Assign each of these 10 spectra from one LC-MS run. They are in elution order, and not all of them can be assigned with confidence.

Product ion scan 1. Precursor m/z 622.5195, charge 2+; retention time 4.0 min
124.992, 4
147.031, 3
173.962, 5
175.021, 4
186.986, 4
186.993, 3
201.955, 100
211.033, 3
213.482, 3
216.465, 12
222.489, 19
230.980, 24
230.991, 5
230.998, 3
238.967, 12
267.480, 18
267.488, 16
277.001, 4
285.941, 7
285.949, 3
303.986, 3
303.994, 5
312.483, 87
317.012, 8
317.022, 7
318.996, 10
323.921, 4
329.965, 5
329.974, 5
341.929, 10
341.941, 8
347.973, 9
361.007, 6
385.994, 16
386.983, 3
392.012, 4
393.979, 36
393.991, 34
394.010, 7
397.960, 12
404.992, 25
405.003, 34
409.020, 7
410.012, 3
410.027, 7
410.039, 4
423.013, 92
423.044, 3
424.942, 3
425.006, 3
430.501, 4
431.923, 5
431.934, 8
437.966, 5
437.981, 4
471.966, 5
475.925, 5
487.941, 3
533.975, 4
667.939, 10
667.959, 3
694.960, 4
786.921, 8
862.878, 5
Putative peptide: no peptide assigned

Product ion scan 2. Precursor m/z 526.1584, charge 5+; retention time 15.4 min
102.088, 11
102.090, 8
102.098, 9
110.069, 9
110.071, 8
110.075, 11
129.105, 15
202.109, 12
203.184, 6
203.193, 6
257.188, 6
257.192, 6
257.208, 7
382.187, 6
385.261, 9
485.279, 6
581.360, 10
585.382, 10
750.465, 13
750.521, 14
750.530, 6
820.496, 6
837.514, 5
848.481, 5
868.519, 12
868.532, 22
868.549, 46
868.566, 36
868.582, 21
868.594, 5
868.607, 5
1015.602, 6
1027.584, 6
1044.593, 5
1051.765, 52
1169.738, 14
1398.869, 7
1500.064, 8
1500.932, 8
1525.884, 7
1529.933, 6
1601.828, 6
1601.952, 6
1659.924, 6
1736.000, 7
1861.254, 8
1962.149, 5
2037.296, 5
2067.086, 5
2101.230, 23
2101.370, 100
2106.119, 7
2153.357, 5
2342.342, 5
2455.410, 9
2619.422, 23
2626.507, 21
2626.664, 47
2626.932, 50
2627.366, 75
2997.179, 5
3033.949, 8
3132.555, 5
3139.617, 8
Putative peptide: not identified

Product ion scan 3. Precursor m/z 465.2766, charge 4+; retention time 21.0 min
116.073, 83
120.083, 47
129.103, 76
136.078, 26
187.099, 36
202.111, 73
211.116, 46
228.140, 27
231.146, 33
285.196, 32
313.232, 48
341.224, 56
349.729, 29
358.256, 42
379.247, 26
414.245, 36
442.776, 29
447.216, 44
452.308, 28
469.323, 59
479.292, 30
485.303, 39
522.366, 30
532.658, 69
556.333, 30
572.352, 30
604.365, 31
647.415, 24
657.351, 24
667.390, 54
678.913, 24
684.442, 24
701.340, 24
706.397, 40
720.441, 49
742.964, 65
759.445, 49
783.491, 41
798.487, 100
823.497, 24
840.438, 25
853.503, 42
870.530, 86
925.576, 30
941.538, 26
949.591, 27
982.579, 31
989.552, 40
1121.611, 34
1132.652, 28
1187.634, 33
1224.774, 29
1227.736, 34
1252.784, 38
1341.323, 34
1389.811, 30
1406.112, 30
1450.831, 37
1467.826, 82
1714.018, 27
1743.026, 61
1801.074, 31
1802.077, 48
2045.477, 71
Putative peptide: RALKAWSVARLSQKFP
Match probability: 75%
Annotated peaks: 798.487 (b14(2+)); 1467.826 (b13); 532.658 (b14(3+)); 1743.026 (b15); 469.323 (b4); 341.224 (b3); 759.445 (y13(2+)); 313.232 (a3); 120.083 (Imm-F); 211.116 (b2-NH3); 1252.784 (b11); 1450.831 (b13-NH3); 414.245 (internal SVAR); 1224.774 (a11); 1132.652 (y10)

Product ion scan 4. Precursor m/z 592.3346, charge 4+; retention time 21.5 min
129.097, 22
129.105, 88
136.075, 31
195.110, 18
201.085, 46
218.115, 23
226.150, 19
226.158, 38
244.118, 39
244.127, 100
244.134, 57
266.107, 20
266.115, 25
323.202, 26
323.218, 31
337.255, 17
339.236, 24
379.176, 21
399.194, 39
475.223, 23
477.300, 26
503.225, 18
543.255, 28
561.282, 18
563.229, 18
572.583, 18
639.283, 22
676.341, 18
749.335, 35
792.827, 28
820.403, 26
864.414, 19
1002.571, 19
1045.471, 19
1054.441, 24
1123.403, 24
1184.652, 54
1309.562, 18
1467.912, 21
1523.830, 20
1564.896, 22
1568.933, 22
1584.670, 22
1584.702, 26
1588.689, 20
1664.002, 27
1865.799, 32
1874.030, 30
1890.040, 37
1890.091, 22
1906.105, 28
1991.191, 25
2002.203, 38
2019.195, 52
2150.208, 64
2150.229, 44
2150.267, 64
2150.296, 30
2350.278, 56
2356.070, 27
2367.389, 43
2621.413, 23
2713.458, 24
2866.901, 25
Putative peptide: not identified

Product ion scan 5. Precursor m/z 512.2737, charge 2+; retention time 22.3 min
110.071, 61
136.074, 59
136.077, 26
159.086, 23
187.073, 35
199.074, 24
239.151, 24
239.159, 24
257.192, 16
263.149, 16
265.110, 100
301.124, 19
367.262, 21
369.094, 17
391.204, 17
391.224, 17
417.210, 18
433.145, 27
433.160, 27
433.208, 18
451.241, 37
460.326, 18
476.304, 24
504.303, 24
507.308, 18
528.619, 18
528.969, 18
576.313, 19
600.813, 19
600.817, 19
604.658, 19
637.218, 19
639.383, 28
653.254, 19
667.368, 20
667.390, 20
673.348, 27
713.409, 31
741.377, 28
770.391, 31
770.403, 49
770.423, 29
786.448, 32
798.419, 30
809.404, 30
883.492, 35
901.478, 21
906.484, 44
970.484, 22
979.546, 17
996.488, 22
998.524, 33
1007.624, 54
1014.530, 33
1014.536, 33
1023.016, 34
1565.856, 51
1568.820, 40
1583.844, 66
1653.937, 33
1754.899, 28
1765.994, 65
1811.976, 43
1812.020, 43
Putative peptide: unidentified

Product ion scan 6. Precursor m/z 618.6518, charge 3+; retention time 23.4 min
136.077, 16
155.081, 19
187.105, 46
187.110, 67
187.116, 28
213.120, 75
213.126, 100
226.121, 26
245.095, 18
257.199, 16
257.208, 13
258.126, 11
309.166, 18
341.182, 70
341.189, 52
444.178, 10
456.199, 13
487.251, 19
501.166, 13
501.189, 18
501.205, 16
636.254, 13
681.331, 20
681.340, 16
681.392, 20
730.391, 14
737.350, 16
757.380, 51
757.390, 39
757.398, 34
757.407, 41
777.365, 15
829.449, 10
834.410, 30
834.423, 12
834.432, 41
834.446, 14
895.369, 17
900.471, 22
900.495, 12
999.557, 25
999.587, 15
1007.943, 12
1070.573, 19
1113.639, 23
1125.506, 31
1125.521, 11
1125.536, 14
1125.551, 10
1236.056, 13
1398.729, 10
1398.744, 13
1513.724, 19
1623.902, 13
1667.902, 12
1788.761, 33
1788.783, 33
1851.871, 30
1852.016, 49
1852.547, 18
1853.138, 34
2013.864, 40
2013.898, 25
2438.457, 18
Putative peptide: RMKLNWAVAAGAEDPGPA
Match probability: 90%
Elemental formula: C81H128N24O24S | Calculated monoisotopic mass: 1852.9254 Da | Precursor mass error: +4.4 ppm | Matched intensity: 19% | From protein: Adhesion G protein-coupled receptor E5 (ADGRE5, P48960) | Species: Homo sapiens
Annotated peaks: 341.182 (y4); 187.110 (y2); 757.380 (b14(2+)); 226.121 (y3-H2O); 999.557 (b8); 1070.573 (b9); 834.423 (b16(2+)); 900.495 (b7); 1398.729 (b13); 829.449 (b6)

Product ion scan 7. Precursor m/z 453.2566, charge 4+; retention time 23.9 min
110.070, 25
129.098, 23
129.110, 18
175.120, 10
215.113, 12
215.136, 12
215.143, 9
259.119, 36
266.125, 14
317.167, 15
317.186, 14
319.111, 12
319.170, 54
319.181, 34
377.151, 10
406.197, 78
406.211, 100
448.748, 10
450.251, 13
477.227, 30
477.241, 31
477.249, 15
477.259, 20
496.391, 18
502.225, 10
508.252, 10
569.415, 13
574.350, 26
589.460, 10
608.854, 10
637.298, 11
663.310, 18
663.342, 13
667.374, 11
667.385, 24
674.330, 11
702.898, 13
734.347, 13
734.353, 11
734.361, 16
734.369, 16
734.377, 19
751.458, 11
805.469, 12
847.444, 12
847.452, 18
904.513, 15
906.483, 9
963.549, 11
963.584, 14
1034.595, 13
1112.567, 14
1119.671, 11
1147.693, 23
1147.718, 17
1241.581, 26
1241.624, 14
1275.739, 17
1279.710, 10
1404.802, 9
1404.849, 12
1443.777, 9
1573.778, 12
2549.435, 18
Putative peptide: LYEAGITVGILLSYALN
Match probability: 40%
Annotated peaks: 406.197 (b3); 477.241 (b4); 847.452 (b8); 317.186 (y3); 663.342 (y6-NH3); 963.549 (y9); 448.748 (precursor-H2O(4+)); 1404.802 (y14)

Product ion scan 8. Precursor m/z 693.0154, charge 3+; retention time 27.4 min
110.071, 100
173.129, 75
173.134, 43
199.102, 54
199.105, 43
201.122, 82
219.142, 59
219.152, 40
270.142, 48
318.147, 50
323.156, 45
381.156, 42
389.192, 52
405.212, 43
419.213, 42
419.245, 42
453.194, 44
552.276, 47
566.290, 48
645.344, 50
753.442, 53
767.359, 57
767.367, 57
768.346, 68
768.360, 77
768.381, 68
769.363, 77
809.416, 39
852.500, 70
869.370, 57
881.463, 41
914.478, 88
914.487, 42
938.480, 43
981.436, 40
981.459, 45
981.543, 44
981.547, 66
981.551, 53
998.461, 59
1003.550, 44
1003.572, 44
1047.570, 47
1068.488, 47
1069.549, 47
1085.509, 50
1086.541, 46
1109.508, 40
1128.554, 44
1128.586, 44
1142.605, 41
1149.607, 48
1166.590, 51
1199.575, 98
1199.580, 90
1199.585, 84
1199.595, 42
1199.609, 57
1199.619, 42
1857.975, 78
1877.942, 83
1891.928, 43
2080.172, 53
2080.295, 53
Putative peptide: unknown

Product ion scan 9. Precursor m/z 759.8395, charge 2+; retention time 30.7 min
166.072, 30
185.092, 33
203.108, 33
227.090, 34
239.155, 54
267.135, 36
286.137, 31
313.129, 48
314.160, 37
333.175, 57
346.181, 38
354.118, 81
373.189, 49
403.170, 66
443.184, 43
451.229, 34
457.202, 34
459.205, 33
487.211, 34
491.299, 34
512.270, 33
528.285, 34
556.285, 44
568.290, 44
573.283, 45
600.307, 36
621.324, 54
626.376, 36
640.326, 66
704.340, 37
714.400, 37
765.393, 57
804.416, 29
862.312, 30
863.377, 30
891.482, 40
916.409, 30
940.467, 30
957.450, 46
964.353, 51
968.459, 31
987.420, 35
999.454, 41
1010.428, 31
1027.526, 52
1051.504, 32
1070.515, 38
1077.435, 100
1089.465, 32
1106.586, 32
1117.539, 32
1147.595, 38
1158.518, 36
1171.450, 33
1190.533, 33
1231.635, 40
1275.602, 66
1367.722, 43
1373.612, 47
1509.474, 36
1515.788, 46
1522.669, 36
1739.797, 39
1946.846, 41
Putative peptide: no confident match

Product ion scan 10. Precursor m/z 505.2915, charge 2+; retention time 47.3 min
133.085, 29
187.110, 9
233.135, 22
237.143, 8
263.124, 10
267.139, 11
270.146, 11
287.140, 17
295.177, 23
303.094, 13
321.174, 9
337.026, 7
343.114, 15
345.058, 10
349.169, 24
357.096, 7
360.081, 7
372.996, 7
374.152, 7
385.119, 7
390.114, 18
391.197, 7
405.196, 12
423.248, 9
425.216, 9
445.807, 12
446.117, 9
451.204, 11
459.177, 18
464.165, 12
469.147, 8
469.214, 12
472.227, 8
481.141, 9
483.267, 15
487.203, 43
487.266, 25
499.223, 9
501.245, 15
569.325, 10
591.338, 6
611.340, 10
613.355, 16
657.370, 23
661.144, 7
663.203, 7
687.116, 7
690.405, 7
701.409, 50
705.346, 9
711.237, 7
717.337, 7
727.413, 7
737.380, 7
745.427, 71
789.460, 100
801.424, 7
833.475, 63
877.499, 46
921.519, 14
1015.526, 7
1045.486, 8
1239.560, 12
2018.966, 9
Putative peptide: unidentified

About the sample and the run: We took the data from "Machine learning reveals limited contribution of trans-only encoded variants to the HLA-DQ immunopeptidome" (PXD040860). The sample is from Homo sapiens. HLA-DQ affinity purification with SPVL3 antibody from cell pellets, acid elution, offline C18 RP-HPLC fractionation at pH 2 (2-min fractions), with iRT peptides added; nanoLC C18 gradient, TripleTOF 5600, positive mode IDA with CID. Recorded for this sample: run type: fraction series; strain: IHW09043; material: HLA-homozygous B lymphoblastoid cells; medium: RPMI with 15% fetal bovine serum and sodium pyruvate; extract: HLA-DQ-bound peptides (SPVL3 antibody affinity eluate); fraction: RP-HPLC fraction 22. A protease was not used on the sample before the peptides were measured. Measured on TripleTOF 5600.